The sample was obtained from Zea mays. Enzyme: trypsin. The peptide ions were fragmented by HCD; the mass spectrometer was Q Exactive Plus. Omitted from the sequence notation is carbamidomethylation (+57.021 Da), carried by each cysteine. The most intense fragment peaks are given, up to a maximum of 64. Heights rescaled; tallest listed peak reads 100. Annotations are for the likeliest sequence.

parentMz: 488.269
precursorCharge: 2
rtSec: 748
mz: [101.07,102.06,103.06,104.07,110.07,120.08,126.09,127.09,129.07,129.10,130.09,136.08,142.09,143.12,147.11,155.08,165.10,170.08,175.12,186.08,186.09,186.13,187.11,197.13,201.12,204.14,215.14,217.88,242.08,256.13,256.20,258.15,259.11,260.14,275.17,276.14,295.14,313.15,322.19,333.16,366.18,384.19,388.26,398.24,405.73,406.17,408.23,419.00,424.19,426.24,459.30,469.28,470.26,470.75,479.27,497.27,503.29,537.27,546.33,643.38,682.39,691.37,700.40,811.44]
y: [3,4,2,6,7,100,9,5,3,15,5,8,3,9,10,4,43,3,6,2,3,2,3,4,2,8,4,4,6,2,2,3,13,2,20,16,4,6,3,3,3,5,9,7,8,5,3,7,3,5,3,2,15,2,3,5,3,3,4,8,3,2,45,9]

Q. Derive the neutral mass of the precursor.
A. Mass (neutral) 974.523 Da, computed as (m/z − 1.00728) × 2.

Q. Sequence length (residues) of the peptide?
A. The peptide has 10 residues.

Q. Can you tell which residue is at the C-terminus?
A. Lysine, symbol K.

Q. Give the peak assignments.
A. 101.07 [imm(Q)]; 120.08 [imm(F)]; 127.09 [internal GP-CO]; 129.07 [internal AG]; 129.10 [y1-H2O]; 130.09 [y1-NH3]; 147.11 [y1]; 155.08 [internal GP]; 186.13 [y2-H2O]; 187.11 [y2-NH3]; 204.14 [y2]; 256.13 [internal PSA]; 258.15 [y3-NH3]; 259.11 [b2-NH3]; 275.17 [y3]; 276.14 [b2]; 313.15 [internal GPSA]; 322.19 [y7++]; 333.16 [b3]; 388.26 [y4]; 405.73 [y9-H2O++]; 479.27 [precursor-H2O++]; 497.27 [internal PSAIAG]; 546.33 [y6]; 643.38 [y7]; 682.39 [y8-H2O]; 700.40 [y8]

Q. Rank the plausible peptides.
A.
1. FQGPSAIAGK (almost certain, 99%)